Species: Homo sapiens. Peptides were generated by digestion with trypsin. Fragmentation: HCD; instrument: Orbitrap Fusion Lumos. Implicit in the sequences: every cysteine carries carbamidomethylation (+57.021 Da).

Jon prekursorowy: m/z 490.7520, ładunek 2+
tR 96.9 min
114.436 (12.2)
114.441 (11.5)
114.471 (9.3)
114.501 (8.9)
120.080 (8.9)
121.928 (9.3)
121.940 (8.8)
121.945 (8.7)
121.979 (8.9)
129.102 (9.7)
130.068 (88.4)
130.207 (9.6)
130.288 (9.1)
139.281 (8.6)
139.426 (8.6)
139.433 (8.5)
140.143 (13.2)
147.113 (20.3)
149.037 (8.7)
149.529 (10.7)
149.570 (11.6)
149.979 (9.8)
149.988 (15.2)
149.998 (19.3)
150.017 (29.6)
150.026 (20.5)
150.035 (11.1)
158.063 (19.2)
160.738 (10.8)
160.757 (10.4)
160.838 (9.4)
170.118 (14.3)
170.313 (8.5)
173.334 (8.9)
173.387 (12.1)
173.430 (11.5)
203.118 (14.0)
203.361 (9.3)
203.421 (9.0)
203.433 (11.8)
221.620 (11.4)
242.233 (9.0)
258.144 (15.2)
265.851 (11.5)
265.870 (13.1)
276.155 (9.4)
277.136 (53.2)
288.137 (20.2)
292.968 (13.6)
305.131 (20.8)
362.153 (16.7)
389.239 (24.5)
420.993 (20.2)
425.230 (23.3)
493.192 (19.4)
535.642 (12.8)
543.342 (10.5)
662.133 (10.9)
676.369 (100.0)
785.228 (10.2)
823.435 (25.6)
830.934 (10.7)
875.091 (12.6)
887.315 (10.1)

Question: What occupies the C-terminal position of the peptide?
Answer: Lysine, i.e. K.

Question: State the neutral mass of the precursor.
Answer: That works out to 979.489 Da: (m/z − 1.00728) × 2.

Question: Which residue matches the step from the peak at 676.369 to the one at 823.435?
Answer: The gap amounts to 147.066; the matching residue is phenylalanine (F) at residue mass 147.068.

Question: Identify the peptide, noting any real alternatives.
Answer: [Delta:H(2)C(2)]-MFGMVLEK
P(correct): 0.90

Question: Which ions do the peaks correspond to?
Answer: immonium F (120.080), y1-H2O (129.102), a1 (130.068), y1 (147.113), b1 (158.063), y2-H2O (258.144), y2 (276.155), a2 (277.136), internal-GMV (288.137), b2 (305.131), b3 (362.153), y3 (389.239), b4 (493.192), y6 (676.369), y7 (823.435)

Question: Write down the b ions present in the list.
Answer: b1, b2, b3 and b4.

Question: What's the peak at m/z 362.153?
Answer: The identity of the m/z 362.153 peak is b3: the first 3 residues (MFG), charge 1+.